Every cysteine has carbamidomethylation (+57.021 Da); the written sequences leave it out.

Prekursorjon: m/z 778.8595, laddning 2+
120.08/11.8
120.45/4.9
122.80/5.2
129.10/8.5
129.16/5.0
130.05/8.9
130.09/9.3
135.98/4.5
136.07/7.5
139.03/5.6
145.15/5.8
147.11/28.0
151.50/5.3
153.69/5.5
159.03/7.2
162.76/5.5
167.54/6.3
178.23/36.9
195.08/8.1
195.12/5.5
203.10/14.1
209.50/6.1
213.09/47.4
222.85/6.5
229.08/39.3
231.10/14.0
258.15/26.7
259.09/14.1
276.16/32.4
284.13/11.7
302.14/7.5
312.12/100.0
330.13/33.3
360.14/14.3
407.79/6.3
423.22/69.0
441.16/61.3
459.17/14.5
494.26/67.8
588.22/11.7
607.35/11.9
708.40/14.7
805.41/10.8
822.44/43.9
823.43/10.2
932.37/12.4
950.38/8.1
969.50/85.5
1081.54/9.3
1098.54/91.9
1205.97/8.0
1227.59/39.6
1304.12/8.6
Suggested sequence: [Acetyl]-GETEEFNTLAFEK
How sure: 0.99
Other contenders: none
Modified residues: acetylation on the N-terminus; Calculated mass: 1555.7042 Da; Mass error: +0.1 ppm; Matched intensity: 84%; Bond coverage: 11 of 12; Order not fixed by the main ion series: G1-E2
Annotation:
* 312.12 = b(3)-H2O
* 1098.54 = y(9)
* 969.50 = y(8)
* 423.22 = y(3)
* 494.26 = y(4)
* 441.16 = b(4)-H2O
* 213.09 = internal-ET-H2O
* 822.44 = y(7)
* 1227.59 = y(10)
* 229.08 = b(2)
* 330.13 = b(3)
* 276.16 = y(2)
* 147.11 = y(1)
* 258.15 = y(2)-H2O
* 708.40 = y(6)
* 459.17 = b(4)
* 360.14 = internal-ETE
* 203.10 = internal-ET-CO
* 259.09 = internal-EE
* 231.10 = internal-ET
* 932.37 = b(8)-H2O
* 607.35 = y(5)
* 120.08 = imm(F)
* 588.22 = b(5)
* 805.41 = y(7)-NH3
* 130.09 = y(1)-NH3
* 1081.54 = y(9)-NH3
* 129.10 = y(1)-H2O
* 950.38 = b(8)
* 302.14 = a(3)

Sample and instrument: The study's record names Spodoptera frugiperda and Trichoplusia ni. Sample details: strain: High Five; material: cells; extract: tryptic peptides, high pH reversed-phase prefractionated; method: MaxQuant Andromeda peak list, HCD FTMS. The proteins were cleaved with trypsin. Fragment m/z values are singly charged equivalents where a charge could be assigned, and as recorded otherwise.